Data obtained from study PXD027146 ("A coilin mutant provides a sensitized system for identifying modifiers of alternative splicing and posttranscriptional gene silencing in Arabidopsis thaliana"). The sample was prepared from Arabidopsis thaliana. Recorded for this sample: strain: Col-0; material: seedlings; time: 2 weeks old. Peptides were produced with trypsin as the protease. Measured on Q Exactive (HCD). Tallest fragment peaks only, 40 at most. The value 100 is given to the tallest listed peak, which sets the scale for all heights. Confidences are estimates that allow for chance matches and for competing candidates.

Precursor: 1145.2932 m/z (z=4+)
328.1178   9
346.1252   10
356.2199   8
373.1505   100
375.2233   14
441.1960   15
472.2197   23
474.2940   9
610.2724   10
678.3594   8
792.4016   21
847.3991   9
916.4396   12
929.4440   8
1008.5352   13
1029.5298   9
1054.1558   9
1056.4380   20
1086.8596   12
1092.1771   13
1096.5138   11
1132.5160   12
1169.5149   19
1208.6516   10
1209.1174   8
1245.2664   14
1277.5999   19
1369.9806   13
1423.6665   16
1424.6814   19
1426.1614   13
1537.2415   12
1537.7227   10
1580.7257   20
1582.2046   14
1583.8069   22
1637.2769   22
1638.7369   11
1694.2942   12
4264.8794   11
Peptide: DAWVFDIDETLLSNIEYYKAN[Deamidated]GYGSEPYDSIKYNEVVEK, uncertain
Neutral mass: 4577.144 Da
Fragment ions:
m/z 375.22: y3 +VEK
m/z 474.29: y4 +V
m/z 1008.54: y8
m/z 1208.65: y10 +SI
m/z 1583.81: y13 +PYD
m/z 792.40: y13 2+
m/z 1096.51: y19 2+
m/z 1277.60: y22 2+ +YKA
m/z 1423.67: y24 2+ +EY
m/z 1580.73: y27 2+ +SNI
m/z 1054.16: y27 3+
m/z 1637.28: y28 2+ +L
m/z 373.15: b3 +DAW
m/z 472.22: b4 +V
m/z 847.40: b7 +FDI
m/z 346.13: internal DET